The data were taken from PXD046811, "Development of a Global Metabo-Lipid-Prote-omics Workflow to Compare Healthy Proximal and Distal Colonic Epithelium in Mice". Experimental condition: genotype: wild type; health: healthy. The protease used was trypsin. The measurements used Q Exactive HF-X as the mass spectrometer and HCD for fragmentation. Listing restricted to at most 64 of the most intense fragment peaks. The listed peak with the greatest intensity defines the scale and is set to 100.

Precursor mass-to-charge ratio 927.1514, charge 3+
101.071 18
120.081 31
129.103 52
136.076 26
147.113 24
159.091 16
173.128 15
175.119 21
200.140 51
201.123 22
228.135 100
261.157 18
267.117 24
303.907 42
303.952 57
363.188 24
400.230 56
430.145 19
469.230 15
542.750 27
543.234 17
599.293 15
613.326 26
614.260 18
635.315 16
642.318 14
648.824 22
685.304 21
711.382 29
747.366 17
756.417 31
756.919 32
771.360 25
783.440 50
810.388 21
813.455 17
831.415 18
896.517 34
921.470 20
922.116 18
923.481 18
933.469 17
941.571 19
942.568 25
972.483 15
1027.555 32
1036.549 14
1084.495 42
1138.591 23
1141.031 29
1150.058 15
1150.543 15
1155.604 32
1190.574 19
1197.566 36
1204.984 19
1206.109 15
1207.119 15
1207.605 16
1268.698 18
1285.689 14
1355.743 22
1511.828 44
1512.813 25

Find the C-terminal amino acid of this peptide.
K, lysine.

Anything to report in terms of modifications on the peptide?
None.

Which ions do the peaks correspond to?
y1 +K (147.113), y3 +SE (363.188), y5 +HI (613.326), y7 +GL (783.440), y8 +L (896.517), y9 +M (1027.555), y10 +Q (1155.604), y11 +L (1268.698), y12 +S (1355.743), b6 (642.318), b7 +E (771.360), b10 +PSE (1084.495), b10 2+ (542.750), b11 +I (1197.566), b11 2+ (599.293), b12 2+ +V (648.824), y1-H2O (129.103), y10-NH3 (1138.591), b9-H2O 2+ (469.230), b14-H2O 2+ (747.366), b17-H2O 2+ (933.469), precursor-NH3 3+ (921.470), imm Q (101.071)

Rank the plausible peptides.
NNDGKIEPSEIVQSLQMLGLHISEK 0.99

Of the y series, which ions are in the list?
y1, y3, y5, y7, y8, y9, y10, y11 and y12.

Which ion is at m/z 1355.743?
The signal at m/z 1355.743 is annotated y12: the last 12 residues (SLQMLGLHISEK), charge 1+.

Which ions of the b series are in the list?
b6, b7, b10, b11 and b12.